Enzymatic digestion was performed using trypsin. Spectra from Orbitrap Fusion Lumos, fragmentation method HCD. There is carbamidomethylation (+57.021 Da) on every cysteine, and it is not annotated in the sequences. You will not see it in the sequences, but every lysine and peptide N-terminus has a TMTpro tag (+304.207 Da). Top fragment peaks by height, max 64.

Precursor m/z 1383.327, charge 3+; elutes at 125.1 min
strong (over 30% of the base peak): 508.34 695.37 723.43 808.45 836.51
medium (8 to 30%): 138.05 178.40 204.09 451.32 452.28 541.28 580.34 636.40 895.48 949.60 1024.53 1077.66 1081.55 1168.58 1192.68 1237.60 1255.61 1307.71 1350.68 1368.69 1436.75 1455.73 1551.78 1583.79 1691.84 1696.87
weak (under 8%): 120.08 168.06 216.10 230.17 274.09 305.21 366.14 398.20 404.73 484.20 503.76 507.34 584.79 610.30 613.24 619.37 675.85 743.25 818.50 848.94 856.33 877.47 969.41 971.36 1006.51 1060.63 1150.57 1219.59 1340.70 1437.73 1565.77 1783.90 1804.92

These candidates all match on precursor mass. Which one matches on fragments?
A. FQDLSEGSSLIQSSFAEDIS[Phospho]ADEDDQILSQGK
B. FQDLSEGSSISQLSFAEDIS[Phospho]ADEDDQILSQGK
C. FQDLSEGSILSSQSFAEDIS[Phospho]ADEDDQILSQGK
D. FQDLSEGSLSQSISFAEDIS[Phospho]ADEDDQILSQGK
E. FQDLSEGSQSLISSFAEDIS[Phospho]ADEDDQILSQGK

B
Match counts for b and y ions: 23 for A, 25 for B, 21 for C, 23 for D and 21 for E.

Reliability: 98%
Fragment matches:
  723.43 y(4)
  836.51 y(5)
  508.34 y(2)
  808.45 b(4)
  695.37 b(3)
  1024.53 b(6)
  636.40 y(3)
  1237.60 b(9)-18
  1255.61 b(9)
  1368.69 b(10)
  895.48 b(5)
  949.60 y(6)
  1168.58 b(8)
  451.32 y(1)
  1696.87 b(13)
  1081.55 b(7)
  1455.73 b(11)
  1583.79 b(12)
  1192.68 y(8)
  580.34 b(2)
  1691.84 y(13)-98
  1077.66 y(7)
  1307.71 y(9)
  1436.75 y(10)
  452.28 b(1)
  1551.78 y(11)
  619.37 y(3)-17
  1565.77 b(12)-18
  1783.90 b(14)
  216.10 int(SQ)
  1150.57 b(8)-18
  305.21 cleaved tag
  1006.51 b(6)-18
  1060.63 y(7)-17
  1340.70 a(10)
  818.50 y(5)-18
  1804.92 y(14)-98
  877.47 b(5)-18
  120.08 imm. F